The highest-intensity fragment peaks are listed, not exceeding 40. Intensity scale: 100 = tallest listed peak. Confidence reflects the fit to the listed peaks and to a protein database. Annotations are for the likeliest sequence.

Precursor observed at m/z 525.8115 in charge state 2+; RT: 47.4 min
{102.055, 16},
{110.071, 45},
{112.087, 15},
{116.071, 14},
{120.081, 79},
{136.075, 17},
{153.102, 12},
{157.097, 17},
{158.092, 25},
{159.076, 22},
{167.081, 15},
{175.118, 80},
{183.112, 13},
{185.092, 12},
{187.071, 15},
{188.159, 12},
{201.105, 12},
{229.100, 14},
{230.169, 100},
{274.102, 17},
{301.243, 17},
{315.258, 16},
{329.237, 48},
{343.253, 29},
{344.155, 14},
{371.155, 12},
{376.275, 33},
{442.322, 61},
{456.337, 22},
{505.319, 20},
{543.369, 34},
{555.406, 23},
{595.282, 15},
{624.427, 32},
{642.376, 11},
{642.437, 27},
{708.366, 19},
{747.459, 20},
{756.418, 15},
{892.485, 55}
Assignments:
y1 +R 175.118
y5 595.282
y6 +L 708.366
b1 +[TMT6plex]-L 343.253
b2 +L 456.337
b3 +S 543.369
b5 +FG 747.459
y1-NH3 158.092
y3-NH3 344.155
a1 315.258
imm E 102.055
imm R-NH3 112.087
imm F 120.081
intact tag 230.169
Peptide call: [TMT6plex]-LLSFGER (prob. 0.98)
Monoisotopic mass: 1049.6072 Da | Precursor error: +1.2 ppm | Matched intensity: 45% | Cleavages seen: 5 of 6 | Residues the ladder does not order: F4-G5

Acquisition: Derived from Homo sapiens. Conditions of this sample: strain: A549; material: cells; time: 3 days after transfection; medium: DMEM with 10% fetal calf serum; mixed conditions: siControl and siKMT9alpha knock-down, 4 replicates each. Peptides were produced with trypsin as the protease. Note that the data were acquired on Q Exactive with HCD fragmentation.